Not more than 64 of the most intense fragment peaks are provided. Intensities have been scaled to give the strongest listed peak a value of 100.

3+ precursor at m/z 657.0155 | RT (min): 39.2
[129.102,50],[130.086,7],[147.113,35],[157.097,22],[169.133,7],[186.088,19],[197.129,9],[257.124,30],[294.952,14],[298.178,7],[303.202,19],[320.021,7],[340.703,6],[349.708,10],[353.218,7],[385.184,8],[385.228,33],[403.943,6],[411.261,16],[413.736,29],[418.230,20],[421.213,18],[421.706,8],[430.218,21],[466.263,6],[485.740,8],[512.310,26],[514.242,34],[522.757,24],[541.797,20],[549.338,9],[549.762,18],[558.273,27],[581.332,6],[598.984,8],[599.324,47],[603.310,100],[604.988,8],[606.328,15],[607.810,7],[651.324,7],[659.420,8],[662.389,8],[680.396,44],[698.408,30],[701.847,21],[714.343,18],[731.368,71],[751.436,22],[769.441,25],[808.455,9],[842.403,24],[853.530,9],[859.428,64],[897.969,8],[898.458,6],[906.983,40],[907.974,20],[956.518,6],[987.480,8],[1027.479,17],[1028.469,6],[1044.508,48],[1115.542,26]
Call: GVPVTITSVAGQQQGQDGVK, probability 99%
Mods: none
Calculated monoisotopic mass: 1968.0276 Da
Explained intensity: 70%
Bonds covered: 15 of 19
From protein: Transcription factor Sp4 (SP4, Q02446)
Position in protein: 550-569
Organism: Homo sapiens
Measured neutral mass: 1968.025 Da
Fragment annotation: y1 147.113, y3 303.202, y4 418.230, y6 603.310, y7 731.368, y8 859.428, y8++ 430.218, y9 987.480, y10 1044.508, y10++ 522.757, y11 1115.542, y11++ 558.273, y12++ 607.810, y13++ 651.324, y14++ 701.847, y18++ 906.983, y18+++ 604.988, y19++ 956.518, b2 157.097, b4 353.218, y1-NH3 130.086, y7-NH3 714.343, y8-NH3 842.403, y8-H2O++ 421.213, y8-NH3++ 421.706, y10-NH3 1027.479, y10-NH3++ 514.242, y11-NH3++ 549.762, y18-H2O++ 897.969, y18-NH3++ 898.458, b6-H2O 549.338, a2 129.102, internal-VP-CO 169.133, internal-GQ 186.088, internal-VP 197.129, internal-QQ 257.124, internal-PVT 298.178, internal-QQQ 385.184, internal-PVTI 411.261, internal-PVTIT 512.310

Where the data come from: Species: Homo sapiens. Fragmentation method: HCD.